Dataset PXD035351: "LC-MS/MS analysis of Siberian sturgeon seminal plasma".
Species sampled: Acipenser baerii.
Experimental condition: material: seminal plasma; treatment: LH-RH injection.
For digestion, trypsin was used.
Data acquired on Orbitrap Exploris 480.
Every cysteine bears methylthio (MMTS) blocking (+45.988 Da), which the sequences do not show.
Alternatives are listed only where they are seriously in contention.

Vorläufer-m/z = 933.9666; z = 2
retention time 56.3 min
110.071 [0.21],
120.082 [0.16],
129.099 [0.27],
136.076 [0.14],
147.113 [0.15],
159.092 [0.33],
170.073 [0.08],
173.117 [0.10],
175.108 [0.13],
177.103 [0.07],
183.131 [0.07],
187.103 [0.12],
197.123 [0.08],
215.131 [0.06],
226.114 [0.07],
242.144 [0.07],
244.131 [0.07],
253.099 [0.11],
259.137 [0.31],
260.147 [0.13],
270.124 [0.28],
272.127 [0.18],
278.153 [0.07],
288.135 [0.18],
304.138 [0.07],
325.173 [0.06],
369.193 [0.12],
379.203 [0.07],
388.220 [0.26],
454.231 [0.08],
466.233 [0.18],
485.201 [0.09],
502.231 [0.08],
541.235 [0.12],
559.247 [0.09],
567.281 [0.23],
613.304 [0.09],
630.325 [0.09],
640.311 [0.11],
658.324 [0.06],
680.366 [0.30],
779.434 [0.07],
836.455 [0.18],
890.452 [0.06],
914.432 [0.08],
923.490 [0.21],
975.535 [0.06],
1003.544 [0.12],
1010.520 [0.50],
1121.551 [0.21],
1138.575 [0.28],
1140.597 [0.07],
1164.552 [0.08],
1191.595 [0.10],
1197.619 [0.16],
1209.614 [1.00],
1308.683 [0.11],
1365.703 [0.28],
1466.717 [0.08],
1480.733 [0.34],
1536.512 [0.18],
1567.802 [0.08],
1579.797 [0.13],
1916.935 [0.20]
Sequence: unidentified